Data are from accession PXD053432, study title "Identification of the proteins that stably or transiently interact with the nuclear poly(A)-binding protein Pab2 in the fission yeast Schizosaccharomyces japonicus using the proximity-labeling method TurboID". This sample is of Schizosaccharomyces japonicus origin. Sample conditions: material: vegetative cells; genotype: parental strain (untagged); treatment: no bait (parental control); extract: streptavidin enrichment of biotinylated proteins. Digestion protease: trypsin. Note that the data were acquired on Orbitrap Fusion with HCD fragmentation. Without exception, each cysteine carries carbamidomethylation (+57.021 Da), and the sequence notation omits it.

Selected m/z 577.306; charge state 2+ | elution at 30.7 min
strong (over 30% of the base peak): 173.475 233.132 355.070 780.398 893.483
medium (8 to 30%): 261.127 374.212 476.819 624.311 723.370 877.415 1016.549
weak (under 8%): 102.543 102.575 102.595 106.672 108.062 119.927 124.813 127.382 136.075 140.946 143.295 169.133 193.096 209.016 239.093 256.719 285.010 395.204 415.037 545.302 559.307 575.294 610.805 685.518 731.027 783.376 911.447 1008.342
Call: M(ox)IIGVTQGYR (prob. 99%)
Modified residues: oxidation on M1
Explained intensity: 53%
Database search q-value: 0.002
Observed mass: 1152.597 Da
What each peak is:
imm(Y): 136.08
a2: 233.13
b2: 261.13
b3: 374.21
y3: 395.20
y5: 624.31
y7: 780.40
y8: 893.48